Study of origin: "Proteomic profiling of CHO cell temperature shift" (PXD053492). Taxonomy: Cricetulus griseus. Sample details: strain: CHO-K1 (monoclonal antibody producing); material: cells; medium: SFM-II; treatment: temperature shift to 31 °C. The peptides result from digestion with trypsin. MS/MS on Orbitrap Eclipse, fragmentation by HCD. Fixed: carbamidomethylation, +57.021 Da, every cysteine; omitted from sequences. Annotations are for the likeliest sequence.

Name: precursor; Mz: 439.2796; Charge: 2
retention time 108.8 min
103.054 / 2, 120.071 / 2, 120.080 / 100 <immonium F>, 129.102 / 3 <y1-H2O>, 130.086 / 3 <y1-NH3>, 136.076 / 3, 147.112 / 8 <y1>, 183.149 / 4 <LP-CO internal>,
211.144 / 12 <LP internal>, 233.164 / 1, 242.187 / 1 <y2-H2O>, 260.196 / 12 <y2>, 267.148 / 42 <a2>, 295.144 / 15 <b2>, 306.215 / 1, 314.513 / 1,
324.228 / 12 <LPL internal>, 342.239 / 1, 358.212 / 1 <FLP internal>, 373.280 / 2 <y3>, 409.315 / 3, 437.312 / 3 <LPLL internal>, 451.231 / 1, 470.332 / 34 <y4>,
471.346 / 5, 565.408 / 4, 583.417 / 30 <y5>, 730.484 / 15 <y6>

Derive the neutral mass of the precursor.
Neutral mass = 2 × (m/z − 1.00728) = 876.545 Da.

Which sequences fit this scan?
1. FFLPLLK [0.90]

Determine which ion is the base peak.
That peak, m/z 120.080, is immonium F: the immonium ion of phenylalanine.

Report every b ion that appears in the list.
b2.

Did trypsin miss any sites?
Zero.

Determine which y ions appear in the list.
y1, y2, y3, y4, y5 and y6.